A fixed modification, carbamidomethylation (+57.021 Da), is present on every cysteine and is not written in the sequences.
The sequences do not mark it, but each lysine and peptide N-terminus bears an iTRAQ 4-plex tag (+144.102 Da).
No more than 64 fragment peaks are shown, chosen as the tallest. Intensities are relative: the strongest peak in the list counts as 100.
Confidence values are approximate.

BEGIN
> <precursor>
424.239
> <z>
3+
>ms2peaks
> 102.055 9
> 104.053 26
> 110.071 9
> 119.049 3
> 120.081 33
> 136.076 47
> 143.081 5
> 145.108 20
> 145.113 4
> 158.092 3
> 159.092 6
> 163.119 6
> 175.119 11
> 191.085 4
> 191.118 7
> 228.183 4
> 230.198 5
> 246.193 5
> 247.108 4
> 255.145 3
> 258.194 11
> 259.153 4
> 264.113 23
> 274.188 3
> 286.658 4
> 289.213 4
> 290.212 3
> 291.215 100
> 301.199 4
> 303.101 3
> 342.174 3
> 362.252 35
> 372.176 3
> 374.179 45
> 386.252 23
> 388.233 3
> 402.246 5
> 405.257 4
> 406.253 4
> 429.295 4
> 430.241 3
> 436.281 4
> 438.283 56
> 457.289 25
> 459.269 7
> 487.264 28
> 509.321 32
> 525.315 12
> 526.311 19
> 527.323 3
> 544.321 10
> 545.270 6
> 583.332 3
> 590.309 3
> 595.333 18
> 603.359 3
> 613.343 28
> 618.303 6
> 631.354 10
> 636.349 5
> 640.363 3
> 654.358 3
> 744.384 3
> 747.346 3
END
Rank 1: IQASSMAFK
Probability: 0.99
Alternative assignments: none in contention
Modified residues: only the fixed ones | Calculated mass: 1269.6995 Da | Matched intensity: 52% | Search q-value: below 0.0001 | Protein match: Transgelin-2 (Tagln2, Q9WVA4) | Species: Mus musculus
Explained peaks:
291.215 → y1
438.283 → y2
509.321 → y3
640.363 → y4
258.194 → b1
386.252 → b2
457.289 → b3
544.321 → b4
631.354 → b5
274.188 → y1-NH3
526.311 → b4-H2O
613.343 → b5-H2O
744.384 → b6-H2O
230.198 → a1
429.295 → a3
603.359 → a5
104.053 → M immonium
120.081 → F immonium
145.108 → intact tag

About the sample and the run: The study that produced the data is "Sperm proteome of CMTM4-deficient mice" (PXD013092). Source species: Mus musculus. The sample: material: sperm; itraq mix: Cmtm4 knockout and wild type. Peptides were generated by digestion with trypsin. MS/MS acquired on Q Exactive.